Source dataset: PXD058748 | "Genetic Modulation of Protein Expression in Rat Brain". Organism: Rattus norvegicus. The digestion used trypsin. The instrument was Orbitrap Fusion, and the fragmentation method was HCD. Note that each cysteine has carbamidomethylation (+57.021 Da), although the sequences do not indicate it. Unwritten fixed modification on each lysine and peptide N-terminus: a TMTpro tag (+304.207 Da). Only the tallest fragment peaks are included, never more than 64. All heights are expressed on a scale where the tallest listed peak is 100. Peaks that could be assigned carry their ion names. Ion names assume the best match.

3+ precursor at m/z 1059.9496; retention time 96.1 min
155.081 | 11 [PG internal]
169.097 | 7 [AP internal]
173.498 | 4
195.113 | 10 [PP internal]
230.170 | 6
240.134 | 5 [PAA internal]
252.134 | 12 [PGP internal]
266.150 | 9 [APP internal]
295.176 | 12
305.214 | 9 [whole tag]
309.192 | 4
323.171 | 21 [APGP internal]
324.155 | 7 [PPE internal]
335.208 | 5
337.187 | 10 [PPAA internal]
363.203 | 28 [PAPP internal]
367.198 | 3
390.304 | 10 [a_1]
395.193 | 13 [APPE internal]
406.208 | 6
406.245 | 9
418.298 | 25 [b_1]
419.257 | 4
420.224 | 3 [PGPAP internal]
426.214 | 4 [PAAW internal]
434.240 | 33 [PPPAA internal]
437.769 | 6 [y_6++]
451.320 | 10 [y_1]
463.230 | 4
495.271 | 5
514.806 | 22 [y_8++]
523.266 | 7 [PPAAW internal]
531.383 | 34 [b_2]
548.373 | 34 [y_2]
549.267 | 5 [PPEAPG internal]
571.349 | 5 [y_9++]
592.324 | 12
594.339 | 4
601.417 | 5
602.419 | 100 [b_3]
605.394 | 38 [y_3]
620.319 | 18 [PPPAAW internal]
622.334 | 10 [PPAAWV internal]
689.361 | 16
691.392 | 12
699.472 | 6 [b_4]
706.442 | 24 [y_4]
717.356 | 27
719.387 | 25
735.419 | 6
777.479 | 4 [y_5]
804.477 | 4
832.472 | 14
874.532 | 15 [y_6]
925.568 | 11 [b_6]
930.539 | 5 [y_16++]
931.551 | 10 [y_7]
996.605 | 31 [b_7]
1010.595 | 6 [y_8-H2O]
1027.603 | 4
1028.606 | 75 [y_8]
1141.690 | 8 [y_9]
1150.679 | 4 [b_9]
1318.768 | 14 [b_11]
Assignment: LLAPPEAPGPAPPPAAWVIPGPATGPK
Probability: 99%
Modifications: only the fixed ones
Molecular formula: C139[13C]14H239N31[15N]4O37
Error: +0.7 ppm
Bond coverage: 17 of 26
Organism: Rattus norvegicus
Observed mass: 3176.827 Da